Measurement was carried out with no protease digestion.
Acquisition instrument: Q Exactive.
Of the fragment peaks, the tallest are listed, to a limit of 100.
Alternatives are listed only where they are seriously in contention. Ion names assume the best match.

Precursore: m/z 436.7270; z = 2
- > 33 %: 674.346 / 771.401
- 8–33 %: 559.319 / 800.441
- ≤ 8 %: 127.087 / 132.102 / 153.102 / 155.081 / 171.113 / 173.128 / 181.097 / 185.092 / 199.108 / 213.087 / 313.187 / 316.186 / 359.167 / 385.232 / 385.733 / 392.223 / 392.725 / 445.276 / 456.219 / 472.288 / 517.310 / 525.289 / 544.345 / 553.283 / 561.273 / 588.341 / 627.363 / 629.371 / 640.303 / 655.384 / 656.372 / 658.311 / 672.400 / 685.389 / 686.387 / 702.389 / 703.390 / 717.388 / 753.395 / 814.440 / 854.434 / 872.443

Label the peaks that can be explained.
132.102 -> y1 +L, 316.186 -> y3 +PS, 472.288 -> y4 +R, 559.319 -> y5 +S, 674.346 -> y6 +D, 771.401 -> y7 +P, 199.108 -> b2 +TP, 753.395 -> y7-H2O, 181.097 -> b2-H2O, 171.113 -> a2, 872.443 -> p, 185.092 -> internal-PS, 213.087 -> internal-PD, 359.167 -> internal-DSR, 456.219 -> internal-PDSR, 640.303 -> internal-PDSRPS

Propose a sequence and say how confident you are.
TPDSRPSL
Confidence in the match: very strong
Alternatives: none

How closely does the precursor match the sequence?
The mass error is -0.6 ppm, as the calculated m/z is 436.7272.

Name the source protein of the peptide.
Cell division cycle protein 16 homolog (CDC16, Q13042), residues 589 to 596.

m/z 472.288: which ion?
mz=472.288; ion=y4; description=the last 4 residues (RPSL), charge 1+